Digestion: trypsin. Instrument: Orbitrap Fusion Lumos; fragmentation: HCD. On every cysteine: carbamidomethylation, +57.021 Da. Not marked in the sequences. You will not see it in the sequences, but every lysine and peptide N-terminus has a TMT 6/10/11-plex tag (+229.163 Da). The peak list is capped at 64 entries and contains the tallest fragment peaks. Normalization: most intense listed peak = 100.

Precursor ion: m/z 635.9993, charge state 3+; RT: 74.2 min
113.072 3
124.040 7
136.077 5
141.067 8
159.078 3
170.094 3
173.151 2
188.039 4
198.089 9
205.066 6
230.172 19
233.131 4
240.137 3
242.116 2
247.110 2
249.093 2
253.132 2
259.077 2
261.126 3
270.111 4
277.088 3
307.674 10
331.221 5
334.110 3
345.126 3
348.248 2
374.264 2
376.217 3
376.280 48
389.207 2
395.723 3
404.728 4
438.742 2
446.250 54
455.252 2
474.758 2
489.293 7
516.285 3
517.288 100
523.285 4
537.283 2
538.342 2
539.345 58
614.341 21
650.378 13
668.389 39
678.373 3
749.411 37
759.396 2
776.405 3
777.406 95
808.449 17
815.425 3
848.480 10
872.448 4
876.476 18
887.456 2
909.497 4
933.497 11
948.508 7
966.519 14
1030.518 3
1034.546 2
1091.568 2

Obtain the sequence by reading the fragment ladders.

Precursor neutral mass is 1904.976 Da (m/z 635.9993, charge state 3+).

y ladder as read from the C-terminus, with water plus a proton (19.018) as the base:
y1 376.280: +357.262 = K(+229.16)
y2 539.345: +163.065 = Y
y3 668.389: +129.044 = E
y4 815.425: +147.036 = M(+15.99)
y5 872.448: +57.023 = G
y7 1030.518: +158.070 = a gap, perhaps A + S, or G + T
Gap from the last y ion to MH+: 875.47 = a stretch that the mass alone does not identify

b ladder from the N-terminus, baseline proton = 1.007:
b1 331.221: +330.214 = T with the terminal +229.16
b2 446.250: +115.029 = D
b3 517.288: +71.038 = A
b4 614.341: +97.053 = P
b5 777.406: +163.065 = Y
b6 876.476: +99.070 = V
b7 933.497: +57.021 = G
b8 1034.546: +101.049 = T
b9 1091.568: +57.022 = G

We match the spectrum to TDAPYVGTGM[Oxidation]EYK, calculated mass 1904.960 Da.

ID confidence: 99%
Fragment annotation:
517.288  b3
777.406  b5
539.345  y2
446.250  b2
376.280  y1
668.389  y3
749.411  a5
614.341  b4
230.172  cleaved tag
876.476  b6
808.449  y5-CH4SO
966.519  y7-CH4SO
650.378  y3-H2O
933.497  b7
848.480  a6
141.067  GT-H2O internal
489.293  a3
205.066  GM[Oxidation] internal
331.221  b1
136.077  Y immonium
872.448  y5
909.497  y6-CH4SO
233.131  PY-CO internal
815.425  y4
277.088  M[Oxidation]E internal
1030.518  y7
334.110  GM[Oxidation]E internal
261.126  PY internal
159.078  GT internal
1091.568  b9
1034.546  b8
259.077  M[Oxidation]E-H2O internal
249.093  M[Oxidation]E-CO internal
759.396  b5-H2O